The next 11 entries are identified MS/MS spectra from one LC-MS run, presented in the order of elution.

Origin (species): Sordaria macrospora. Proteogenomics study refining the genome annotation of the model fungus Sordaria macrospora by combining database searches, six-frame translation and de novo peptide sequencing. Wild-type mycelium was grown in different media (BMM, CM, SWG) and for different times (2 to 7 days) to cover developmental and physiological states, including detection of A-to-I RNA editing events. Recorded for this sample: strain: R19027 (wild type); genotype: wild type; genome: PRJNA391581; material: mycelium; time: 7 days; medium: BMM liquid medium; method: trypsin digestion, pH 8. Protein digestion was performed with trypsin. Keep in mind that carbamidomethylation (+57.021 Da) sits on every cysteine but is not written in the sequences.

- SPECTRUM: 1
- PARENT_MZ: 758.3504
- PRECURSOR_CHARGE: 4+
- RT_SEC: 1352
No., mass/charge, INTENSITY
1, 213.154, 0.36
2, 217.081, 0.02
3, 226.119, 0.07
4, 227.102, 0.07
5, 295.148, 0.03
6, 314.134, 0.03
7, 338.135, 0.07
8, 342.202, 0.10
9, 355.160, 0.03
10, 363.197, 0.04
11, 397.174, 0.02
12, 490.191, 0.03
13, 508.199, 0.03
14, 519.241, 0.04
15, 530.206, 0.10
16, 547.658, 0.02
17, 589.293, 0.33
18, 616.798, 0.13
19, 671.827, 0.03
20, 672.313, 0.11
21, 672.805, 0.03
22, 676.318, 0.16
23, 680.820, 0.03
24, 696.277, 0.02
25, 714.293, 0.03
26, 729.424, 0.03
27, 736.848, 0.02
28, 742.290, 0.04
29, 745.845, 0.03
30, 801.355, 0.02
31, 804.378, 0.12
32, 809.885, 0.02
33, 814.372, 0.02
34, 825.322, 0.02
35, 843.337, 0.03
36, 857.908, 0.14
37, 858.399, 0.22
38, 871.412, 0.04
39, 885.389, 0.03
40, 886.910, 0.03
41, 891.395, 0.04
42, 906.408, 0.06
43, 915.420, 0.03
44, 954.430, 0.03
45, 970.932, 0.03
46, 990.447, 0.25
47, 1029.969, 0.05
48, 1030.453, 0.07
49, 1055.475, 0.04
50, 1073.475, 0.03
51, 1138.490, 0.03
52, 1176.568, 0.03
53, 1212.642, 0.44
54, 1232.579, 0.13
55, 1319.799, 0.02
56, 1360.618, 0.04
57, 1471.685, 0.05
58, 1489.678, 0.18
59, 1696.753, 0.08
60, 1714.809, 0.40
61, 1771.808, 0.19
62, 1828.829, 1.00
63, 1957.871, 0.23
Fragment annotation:
363.197: y3 +TSR
589.293: y5 +PE
295.148: y5^2
676.318: y6 +S
804.378: y7 +Q
990.447: y9 +GE
1232.579: y12 +GGK
616.798: y12^2
680.820: y13^2 +Q
1489.678: y14 +E
1714.809: y16 +PQ
857.908: y16^2
1771.808: y17 +G
1828.829: y18 +G
1957.871: y19 +E
1029.969: y20^2 +T
342.202: b3 +LVE
871.412: b8
915.420: y8-H2O
671.827: y13-H2O^2
672.313: y13-NH3^2
1471.685: y14-H2O
906.408: y18-NH3^2
970.932: y19-NH3^2
954.430: b9-H2O
1055.475: b10-H2O
217.081: internal-ES
226.119: internal-PQ
227.102: internal-EP
314.134: internal-PES
355.160: internal-PQE
530.206: internal-PESTD
Candidates:
#1 LVEPESTDTTEGGPQEQGGKGEQSPETSR (confidence 99%)
Mods: none
Theoretical neutral mass: 3029.3698 Da
Precursor mass error: +0.9 ppm
Bond coverage: 15 of 28
Protein's organism: Sordaria macrospora

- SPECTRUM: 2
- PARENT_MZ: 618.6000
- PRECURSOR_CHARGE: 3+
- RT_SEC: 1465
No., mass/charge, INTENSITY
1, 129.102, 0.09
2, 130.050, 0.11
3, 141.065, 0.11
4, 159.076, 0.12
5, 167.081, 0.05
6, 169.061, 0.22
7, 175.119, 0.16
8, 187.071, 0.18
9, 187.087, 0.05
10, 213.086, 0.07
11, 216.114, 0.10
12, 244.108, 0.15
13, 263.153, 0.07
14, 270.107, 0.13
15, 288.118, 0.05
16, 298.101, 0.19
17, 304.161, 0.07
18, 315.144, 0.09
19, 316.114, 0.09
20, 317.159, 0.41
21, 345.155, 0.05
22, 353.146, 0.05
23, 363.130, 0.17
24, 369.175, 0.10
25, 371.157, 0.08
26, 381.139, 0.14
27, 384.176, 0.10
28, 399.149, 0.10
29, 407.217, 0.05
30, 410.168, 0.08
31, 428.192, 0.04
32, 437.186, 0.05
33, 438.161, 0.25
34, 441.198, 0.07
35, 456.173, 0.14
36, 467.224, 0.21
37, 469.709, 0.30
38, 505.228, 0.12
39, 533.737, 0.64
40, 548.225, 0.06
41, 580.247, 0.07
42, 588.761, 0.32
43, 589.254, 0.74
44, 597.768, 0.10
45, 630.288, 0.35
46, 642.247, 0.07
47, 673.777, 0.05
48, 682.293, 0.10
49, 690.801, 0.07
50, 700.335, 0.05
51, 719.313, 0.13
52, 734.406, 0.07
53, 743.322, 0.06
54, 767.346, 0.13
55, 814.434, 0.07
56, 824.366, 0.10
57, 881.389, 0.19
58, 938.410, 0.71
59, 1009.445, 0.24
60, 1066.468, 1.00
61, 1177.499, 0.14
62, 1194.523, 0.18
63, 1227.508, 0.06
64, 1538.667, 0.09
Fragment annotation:
175.119: y1 +R
304.161: y2 +E
467.224: y3 +Y
630.288: y4 +Y
767.346: y5 +H
384.176: y5^2
824.366: y6 +G
881.389: y7 +G
441.198: y7^2
938.410: y8 +G
469.709: y8^2
1009.445: y9 +A
505.228: y9^2
1066.468: y10 +G
533.737: y10^2
1194.523: y11 +Q
597.768: y11^2
690.801: y12^2 +W
719.313: y13^2 +G
1538.667: y14 +T
187.071: b2 +EG
316.114: b3 +E
1177.499: y11-NH3
588.761: y11-H2O^2
589.254: y11-NH3^2
682.293: y12-NH3^2
169.061: b2-H2O
298.101: b3-H2O
399.149: b4-H2O
456.173: b5-H2O
642.247: b6-H2O
159.076: a2
288.118: a3
216.114: internal-GW-CO
244.108: internal-GW
315.144: internal-WQ
345.155: internal-TGW
Candidates:
#1 EGETGWQGAGGGHYYER (confidence 99%)
Mods: none
Theoretical neutral mass: 1852.7765 Da
Precursor mass error: +0.9 ppm
Bond coverage: 15 of 16
Protein's organism: Sordaria macrospora

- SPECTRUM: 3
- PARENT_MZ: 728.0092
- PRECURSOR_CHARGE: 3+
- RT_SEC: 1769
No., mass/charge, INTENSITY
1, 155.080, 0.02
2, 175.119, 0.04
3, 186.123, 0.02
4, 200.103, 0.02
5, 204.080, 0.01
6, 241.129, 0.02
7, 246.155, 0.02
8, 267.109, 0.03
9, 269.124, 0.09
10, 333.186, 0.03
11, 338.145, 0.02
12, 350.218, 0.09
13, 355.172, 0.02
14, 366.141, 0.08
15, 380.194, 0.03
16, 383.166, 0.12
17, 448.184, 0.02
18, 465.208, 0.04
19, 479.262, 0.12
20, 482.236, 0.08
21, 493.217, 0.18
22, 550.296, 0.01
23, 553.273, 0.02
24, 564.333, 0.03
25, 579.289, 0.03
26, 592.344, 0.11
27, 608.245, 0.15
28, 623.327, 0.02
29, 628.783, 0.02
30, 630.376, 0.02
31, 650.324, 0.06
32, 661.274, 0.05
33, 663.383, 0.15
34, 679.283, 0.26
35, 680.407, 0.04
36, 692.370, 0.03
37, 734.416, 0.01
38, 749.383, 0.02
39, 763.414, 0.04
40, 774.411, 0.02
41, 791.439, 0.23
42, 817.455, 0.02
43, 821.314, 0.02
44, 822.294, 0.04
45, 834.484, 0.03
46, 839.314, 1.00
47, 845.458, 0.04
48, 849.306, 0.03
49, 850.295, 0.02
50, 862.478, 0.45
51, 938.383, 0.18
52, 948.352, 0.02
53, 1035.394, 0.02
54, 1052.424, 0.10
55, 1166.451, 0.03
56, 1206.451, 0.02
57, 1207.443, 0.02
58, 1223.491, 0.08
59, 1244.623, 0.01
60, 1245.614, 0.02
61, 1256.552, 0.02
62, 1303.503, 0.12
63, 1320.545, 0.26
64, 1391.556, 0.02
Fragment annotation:
175.119: y1 +R
246.155: y2 +A
333.186: y3 +S
493.217: y4 +C
608.245: y5 +D
679.283: y6 +A
839.314: y7 +C
938.383: y8 +V
1052.424: y9 +N
1223.491: y11 +GN
1320.545: y12 +P
350.218: b3 +VLH
479.262: b4 +E
592.344: b5 +L
663.383: b6 +A
791.439: b7 +Q
862.478: b8 +A
1244.623: b12
661.274: y6-H2O
822.294: y7-NH3
1035.394: y9-NH3
1206.451: y11-NH3
1303.503: y12-NH3
774.411: b7-NH3
845.458: b8-NH3
834.484: a8
155.080: internal-PG
200.103: internal-AQ
267.109: internal-HE
269.124: internal-PGN
380.194: internal-LHE
383.166: internal-PGNN
482.236: internal-PGNNV
Candidates:
#1 VLHELAQAPGNNVCADCSAR (confidence 99%)
Mods: only the fixed ones
Theoretical neutral mass: 2181.0055 Da
Precursor mass error: +0.1 ppm
Bond coverage: 16 of 19
Protein's organism: Sordaria macrospora

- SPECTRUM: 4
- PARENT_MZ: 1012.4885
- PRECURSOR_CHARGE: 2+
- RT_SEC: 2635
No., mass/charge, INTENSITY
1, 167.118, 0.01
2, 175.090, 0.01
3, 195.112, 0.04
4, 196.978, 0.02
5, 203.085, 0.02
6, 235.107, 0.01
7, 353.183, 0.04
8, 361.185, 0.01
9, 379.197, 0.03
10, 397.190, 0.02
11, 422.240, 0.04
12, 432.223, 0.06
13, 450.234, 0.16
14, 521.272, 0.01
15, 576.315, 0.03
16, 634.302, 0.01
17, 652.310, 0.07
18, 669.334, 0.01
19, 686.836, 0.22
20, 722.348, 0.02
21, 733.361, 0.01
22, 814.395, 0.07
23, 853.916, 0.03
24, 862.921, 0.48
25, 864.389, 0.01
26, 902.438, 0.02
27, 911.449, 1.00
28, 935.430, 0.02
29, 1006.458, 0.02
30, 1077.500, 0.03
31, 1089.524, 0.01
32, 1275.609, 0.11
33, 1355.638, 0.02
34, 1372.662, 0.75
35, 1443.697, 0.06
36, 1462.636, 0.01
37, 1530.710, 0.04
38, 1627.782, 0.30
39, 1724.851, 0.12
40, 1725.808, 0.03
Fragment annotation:
733.361: y7
864.389: y8 +M
935.430: y9 +A
1006.458: y10 +A
1077.500: y11 +A
1275.609: y13 +PT
1372.662: y14 +P
686.836: y14^2
1443.697: y15 +A
722.348: y15^2
1530.710: y16 +S
1627.782: y17 +P
814.395: y17^2
1724.851: y18 +P
862.921: y18^2
911.449: y19^2 +P
203.085: b2 +AM
397.190: b4 +PP
652.310: b7 +PSA
1089.524: b12
1355.638: y14-NH3
853.916: y18-H2O^2
902.438: y19-H2O^2
634.302: b7-H2O
175.090: a2
167.118: internal-PP-CO
195.112: internal-PP
353.183: internal-PPSA
379.197: internal-PPPS
450.234: internal-PPPSA
Candidates:
#1 AMPPPSAPPTAAAMTNAANSR (confidence 99%)
Mods: none
Theoretical neutral mass: 2022.9615 Da
Precursor mass error: +0.5 ppm
Bond coverage: 12 of 20
Protein's organism: Sordaria macrospora

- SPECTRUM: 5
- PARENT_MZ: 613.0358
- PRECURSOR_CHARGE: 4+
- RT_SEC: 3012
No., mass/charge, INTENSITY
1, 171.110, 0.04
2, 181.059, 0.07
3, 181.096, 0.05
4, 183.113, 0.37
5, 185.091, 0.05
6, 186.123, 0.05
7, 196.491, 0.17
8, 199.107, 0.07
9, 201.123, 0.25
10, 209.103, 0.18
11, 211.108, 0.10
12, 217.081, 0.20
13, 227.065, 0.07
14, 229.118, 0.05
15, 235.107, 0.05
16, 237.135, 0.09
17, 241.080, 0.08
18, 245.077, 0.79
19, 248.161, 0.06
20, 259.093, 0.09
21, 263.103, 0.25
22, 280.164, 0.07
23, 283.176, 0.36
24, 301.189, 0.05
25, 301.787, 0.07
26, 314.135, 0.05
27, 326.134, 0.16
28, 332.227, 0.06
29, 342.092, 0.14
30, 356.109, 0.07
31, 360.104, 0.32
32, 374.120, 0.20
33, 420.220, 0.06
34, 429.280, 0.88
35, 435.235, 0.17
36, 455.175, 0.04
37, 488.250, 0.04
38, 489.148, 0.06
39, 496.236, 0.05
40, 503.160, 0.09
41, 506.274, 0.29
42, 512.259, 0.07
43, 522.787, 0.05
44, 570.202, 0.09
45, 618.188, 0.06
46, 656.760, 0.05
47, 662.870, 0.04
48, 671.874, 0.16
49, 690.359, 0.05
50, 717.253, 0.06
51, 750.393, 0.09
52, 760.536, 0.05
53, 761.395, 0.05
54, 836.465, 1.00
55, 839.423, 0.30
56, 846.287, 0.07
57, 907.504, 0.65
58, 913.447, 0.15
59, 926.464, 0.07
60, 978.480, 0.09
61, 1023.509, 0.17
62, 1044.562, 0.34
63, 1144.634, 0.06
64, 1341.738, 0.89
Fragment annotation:
332.227: y3 +GKK
429.280: y4 +P
836.465: y7 +PFY
907.504: y8 +A
1044.562: y9 +H
522.787: y9^2
1341.738: y12 +PTV
229.118: b2 +EV
717.253: b6
846.287: b7 +E
211.108: b2-H2O
326.134: b3-H2O
455.175: b4-H2O
570.202: b5-H2O
201.123: a2
181.096: internal-PT-H2O
186.123: internal-GK
199.107: internal-PT
209.103: internal-HA
217.081: internal-DE-CO
227.065: internal-DE-H2O
235.107: internal-FD-CO
237.135: internal-VH
241.080: internal-EE-H2O
245.077: internal-DE
259.093: internal-EE
263.103: internal-FD
283.176: internal-PGK
314.135: internal-DPT
342.092: internal-DED-H2O
356.109: internal-EDE-H2O
360.104: internal-DED
374.120: internal-EDE
435.235: internal-PTVH
489.148: internal-DEDE
503.160: internal-EDEE
506.274: internal-PTVHA
690.359: internal-PFYPGK
Candidates:
#1 EVDEDEEFDPTVHAPFYPGKK (confidence 90%)
Mods: none
Theoretical neutral mass: 2448.1121 Da
Precursor mass error: +0.8 ppm
Bond coverage: 9 of 20
Protein's organism: Sordaria macrospora
Another precursor seems to contribute: SDPSPFVSFDK (2+), giving y4 496.236, y7 839.423, y8 926.464, y9 1023.509

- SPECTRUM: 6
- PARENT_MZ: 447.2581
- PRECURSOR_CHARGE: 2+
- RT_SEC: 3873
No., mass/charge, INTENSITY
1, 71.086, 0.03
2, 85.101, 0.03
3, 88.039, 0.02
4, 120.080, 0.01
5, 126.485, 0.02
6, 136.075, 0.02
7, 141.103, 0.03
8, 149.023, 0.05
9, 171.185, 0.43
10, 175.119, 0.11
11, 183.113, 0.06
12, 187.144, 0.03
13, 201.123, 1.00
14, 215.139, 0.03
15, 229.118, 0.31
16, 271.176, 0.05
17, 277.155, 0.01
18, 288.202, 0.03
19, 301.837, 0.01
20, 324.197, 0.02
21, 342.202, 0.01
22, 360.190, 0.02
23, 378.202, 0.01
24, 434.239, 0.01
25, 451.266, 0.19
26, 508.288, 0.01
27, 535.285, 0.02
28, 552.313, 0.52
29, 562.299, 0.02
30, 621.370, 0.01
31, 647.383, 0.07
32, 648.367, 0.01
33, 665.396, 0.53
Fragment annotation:
175.119: y1 +R
288.202: y2 +L
451.266: y3 +Y
552.313: y4 +T
665.396: y5 +L
229.118: b2 +DL
342.202: b3 +L
271.176: y2-NH3
434.239: y3-NH3
535.285: y4-NH3
647.383: y5-H2O
648.367: y5-NH3
88.039: a1
201.123: a2
187.144: internal-LT-CO
215.139: internal-LT
277.155: internal-YL
360.190: internal-LTY-H2O
378.202: internal-LTY
136.075: imm. Y
Candidates:
#1 DLLTYLR (confidence 99%)
Mods: none
Theoretical neutral mass: 892.5018 Da
Precursor mass error: -0.2 ppm
Bond coverage: 5 of 6
Protein's organism: Sordaria macrospora

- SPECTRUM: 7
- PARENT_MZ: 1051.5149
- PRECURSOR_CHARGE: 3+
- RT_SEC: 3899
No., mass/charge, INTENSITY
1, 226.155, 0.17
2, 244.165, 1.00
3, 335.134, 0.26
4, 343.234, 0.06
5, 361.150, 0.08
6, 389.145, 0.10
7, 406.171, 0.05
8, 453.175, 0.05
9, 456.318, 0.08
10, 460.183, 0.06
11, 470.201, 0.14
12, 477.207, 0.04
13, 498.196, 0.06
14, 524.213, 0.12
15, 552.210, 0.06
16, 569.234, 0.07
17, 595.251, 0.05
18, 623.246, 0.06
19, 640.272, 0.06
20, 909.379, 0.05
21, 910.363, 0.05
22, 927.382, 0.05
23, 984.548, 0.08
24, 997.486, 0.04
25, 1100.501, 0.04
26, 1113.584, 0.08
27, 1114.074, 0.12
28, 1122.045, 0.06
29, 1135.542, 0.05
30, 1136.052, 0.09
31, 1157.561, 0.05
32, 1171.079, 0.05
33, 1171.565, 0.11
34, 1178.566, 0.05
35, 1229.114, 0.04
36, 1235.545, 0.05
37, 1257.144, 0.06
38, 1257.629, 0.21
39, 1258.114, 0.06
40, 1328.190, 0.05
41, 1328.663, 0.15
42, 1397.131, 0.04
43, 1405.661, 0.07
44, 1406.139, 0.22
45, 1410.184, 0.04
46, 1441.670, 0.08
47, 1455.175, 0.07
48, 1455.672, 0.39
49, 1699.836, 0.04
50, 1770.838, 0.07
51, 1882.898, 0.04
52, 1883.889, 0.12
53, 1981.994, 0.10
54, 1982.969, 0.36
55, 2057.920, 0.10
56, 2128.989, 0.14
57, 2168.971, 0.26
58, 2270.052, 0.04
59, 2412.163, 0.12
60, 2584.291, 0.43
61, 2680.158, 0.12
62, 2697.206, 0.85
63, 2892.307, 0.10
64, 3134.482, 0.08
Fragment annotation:
244.165: y2 +PK
343.234: y3 +V
456.318: y4 +L
984.548: y8
1113.584: y18^2
2584.291: y22
335.134: b3 +YGN
498.196: b4 +Y
569.234: b5 +A
640.272: b6 +A
927.382: b9 +GTE
2168.971: b19
2697.206: b23
1405.661: b24^2 +L
1455.175: b25^2 +V
226.155: y2-H2O
552.210: b5-NH3
623.246: b6-NH3
909.379: b9-H2O
910.363: b9-NH3
2680.158: b23-NH3
1397.131: b24-NH3^2
2892.307: b25-NH3
470.201: a4
406.171: internal-GNYA
Candidates:
#1 YGNYAAGTEPWKQYGRPNDWNIDLVPK (confidence 90%)
Mods: none
Theoretical neutral mass: 3151.5152 Da
Precursor mass error: +2.4 ppm
Bond coverage: 9 of 26
Protein's organism: Sordaria macrospora

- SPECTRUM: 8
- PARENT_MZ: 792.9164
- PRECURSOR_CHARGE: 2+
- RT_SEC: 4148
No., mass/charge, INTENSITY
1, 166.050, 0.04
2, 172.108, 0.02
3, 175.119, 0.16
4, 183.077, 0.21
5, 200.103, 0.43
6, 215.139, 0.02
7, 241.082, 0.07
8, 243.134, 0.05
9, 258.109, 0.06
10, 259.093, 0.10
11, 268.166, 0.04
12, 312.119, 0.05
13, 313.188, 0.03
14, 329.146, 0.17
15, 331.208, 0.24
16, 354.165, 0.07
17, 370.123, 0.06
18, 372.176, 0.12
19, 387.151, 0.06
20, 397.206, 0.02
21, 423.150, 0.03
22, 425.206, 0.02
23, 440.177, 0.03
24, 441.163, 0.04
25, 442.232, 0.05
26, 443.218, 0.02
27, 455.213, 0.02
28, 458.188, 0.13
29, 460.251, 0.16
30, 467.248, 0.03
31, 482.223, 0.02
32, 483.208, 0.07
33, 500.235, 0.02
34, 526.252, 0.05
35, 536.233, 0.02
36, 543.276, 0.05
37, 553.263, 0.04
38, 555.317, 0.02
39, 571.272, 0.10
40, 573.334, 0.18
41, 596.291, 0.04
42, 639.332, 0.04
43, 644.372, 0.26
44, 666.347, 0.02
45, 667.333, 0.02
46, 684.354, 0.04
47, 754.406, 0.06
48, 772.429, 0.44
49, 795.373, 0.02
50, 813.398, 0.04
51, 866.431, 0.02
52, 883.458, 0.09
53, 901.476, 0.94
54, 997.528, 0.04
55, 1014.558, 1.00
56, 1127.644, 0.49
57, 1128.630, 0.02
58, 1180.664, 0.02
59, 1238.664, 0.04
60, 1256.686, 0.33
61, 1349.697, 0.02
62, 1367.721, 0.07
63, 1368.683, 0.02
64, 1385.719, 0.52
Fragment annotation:
175.119: y1 +R
331.208: y3 +GV
460.251: y4 +E
573.334: y5 +L
644.372: y6 +A
772.429: y7 +Q
901.476: y8 +E
1014.558: y9 +L
1127.644: y10 +L
1256.686: y11 +E
1385.719: y12 +E
200.103: b2 +AQ
329.146: b3 +E
458.188: b4 +E
571.272: b5 +L
684.354: b6 +L
813.398: b7 +E
883.458: y8-H2O
442.232: y8-H2O^2
997.528: y9-NH3
1238.664: y11-H2O
1367.721: y12-H2O
183.077: b2-NH3
312.119: b3-NH3
440.177: b4-H2O
441.163: b4-NH3
553.263: b5-H2O
666.347: b6-H2O
667.333: b6-NH3
172.108: a2
543.276: a5
215.139: internal-EL-CO
241.082: internal-EE-H2O
243.134: internal-EL
258.109: internal-QE
259.093: internal-EE
313.188: internal-QAL
354.165: internal-EEL-H2O
372.176: internal-EEL
387.151: internal-QEE
500.235: internal-QEEL
Candidates:
#1 AQEELLEQALEGVR (confidence 99%)
Mods: none
Theoretical neutral mass: 1583.8155 Da
Precursor mass error: +1.7 ppm
Bond coverage: 11 of 13
Protein's organism: Sordaria macrospora

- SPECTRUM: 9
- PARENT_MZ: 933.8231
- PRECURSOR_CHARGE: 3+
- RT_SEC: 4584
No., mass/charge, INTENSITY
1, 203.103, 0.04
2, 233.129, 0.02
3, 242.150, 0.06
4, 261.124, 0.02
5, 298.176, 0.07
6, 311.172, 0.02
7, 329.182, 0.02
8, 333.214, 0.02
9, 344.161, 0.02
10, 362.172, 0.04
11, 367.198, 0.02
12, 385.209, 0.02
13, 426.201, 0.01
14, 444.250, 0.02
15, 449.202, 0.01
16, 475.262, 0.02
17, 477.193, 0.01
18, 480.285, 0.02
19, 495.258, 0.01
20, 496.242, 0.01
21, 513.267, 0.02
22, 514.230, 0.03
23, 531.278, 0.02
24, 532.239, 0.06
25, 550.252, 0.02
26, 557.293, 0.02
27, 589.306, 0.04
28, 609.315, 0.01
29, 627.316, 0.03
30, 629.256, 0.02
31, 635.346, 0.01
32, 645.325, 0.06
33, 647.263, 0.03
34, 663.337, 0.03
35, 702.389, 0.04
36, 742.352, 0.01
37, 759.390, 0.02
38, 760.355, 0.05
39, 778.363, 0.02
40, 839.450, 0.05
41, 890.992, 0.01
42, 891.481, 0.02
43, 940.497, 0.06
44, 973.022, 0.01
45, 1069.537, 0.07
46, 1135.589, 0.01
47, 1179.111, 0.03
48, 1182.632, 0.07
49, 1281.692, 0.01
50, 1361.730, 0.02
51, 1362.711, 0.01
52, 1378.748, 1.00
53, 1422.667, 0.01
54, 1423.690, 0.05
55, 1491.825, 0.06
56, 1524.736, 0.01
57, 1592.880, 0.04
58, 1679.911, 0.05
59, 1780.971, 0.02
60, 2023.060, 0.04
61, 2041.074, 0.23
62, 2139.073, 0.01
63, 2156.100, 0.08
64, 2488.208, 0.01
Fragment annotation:
475.262: y4
589.306: y5 +N
702.389: y6 +L
839.450: y7 +H
940.497: y8 +T
1069.537: y9 +E
1182.632: y10 +L
1281.692: y11 +V
1378.748: y12 +P
1491.825: y13 +I
1592.880: y14 +T
1679.911: y15 +S
1780.971: y16 +T
2041.074: y18 +PY
2156.100: y19 +D
203.103: b2 +TT
444.250: b4 +LQ
531.278: b5 +S
759.390: b7 +LD
1361.730: y12-NH3
2023.060: y18-H2O
2139.073: y19-NH3
298.176: b3-H2O
513.267: b5-H2O
233.129: internal-PY-CO
242.150: internal-LQ
261.124: internal-PY
311.172: internal-LQS-H2O
329.182: internal-LQS
344.161: internal-PYT-H2O
362.172: internal-PYT
449.202: internal-PYTS
550.252: internal-PYTST
663.337: internal-PYTSTI
Candidates:
#1 TTLQSLDPYTSTIPVLETHLNAQTR (confidence 99%)
Mods: none
Theoretical neutral mass: 2798.4450 Da
Precursor mass error: +0.9 ppm
Bond coverage: 18 of 24
Protein's organism: Sordaria macrospora

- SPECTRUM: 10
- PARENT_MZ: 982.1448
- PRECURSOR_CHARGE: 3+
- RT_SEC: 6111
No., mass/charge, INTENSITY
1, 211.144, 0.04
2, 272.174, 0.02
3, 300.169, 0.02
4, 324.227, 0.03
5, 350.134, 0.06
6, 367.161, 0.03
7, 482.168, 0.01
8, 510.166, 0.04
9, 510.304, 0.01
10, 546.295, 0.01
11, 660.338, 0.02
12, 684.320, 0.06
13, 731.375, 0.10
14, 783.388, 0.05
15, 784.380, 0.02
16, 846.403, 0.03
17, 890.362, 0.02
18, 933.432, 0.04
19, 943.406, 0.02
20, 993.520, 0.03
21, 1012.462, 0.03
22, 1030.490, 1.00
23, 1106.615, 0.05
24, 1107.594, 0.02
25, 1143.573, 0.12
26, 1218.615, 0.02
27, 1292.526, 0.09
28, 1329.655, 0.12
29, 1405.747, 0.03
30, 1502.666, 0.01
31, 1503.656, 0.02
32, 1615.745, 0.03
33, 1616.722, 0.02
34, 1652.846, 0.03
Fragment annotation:
546.295: y6
660.338: y7 +N
731.375: y8 +A
846.403: y9 +D
933.432: y10 +S
1030.490: y11 +P
1143.573: y12 +I
1329.655: y13 +W
1652.846: y16 +PLL
350.134: b3 +DAY
510.166: b4 +C
890.362: b8
1292.526: b12
1502.666: b14 +PL
1615.745: b15 +L
1012.462: y11-H2O
482.168: a4
211.144: internal-PL
272.174: internal-LW-CO
300.169: internal-LW
324.227: internal-PLL
510.304: internal-PLLW
Candidates:
#1 DAYCPPSVTSDVPLLWIPSDANGAGVSR (confidence 90%)
Mods: only the fixed ones
Theoretical neutral mass: 2943.4073 Da
Precursor mass error: +1.8 ppm
Bond coverage: 13 of 27
Protein's organism: Sordaria macrospora

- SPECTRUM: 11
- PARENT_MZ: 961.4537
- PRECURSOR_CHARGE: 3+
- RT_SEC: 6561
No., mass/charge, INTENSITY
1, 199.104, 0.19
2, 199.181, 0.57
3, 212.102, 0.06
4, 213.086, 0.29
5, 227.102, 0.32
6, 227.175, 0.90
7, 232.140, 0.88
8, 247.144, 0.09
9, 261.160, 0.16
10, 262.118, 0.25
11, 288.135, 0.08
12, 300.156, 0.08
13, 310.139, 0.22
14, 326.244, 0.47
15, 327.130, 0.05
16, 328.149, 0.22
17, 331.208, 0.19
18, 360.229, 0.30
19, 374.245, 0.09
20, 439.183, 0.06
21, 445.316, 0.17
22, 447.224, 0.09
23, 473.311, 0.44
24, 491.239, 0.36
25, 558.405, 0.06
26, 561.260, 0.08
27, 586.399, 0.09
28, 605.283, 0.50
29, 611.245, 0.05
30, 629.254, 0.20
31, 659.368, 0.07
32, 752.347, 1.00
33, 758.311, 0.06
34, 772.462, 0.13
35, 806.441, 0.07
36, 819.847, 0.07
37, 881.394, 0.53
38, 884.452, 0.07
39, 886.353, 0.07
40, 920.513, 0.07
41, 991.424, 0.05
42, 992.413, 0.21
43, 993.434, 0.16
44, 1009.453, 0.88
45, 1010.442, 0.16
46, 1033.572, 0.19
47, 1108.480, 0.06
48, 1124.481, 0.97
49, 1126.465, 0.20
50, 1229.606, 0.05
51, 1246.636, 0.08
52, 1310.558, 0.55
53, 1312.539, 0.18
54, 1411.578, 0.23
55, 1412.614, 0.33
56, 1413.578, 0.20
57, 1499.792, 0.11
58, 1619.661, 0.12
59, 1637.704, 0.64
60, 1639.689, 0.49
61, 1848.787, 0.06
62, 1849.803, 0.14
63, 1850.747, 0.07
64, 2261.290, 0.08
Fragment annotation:
232.140: y2 +GR
331.208: y3 +V
491.239: y4 +C
605.283: y5 +N
752.347: y6 +F
881.394: y7 +E
1009.453: y8 +Q
1124.481: y9 +D
1310.558: y10 +W
1637.704: y13 +PET
227.175: b2 +II
326.244: b3 +V
473.311: b4 +F
586.399: b5 +L
772.462: b7 +GE
1033.572: b9 +FN
199.181: a2
445.316: a4
558.405: a5
212.102: internal-NP
213.086: internal-PD
227.102: internal-PE
247.144: internal-VF
261.160: internal-FL
262.118: internal-FN
288.135: internal-TW
300.156: internal-LGE
310.139: internal-PDP
327.130: internal-NPD
328.149: internal-PET
360.229: internal-IVF
439.183: internal-PDPE
447.224: internal-FLGE
629.254: internal-PETWD
Candidates:
#1 IIVFLGEFNPDPETWDQEFNCVGR (confidence 99%)
Mods: only the fixed ones
Theoretical neutral mass: 2881.3381 Da
Precursor mass error: +0.4 ppm
Bond coverage: 16 of 23
Protein's organism: Sordaria macrospora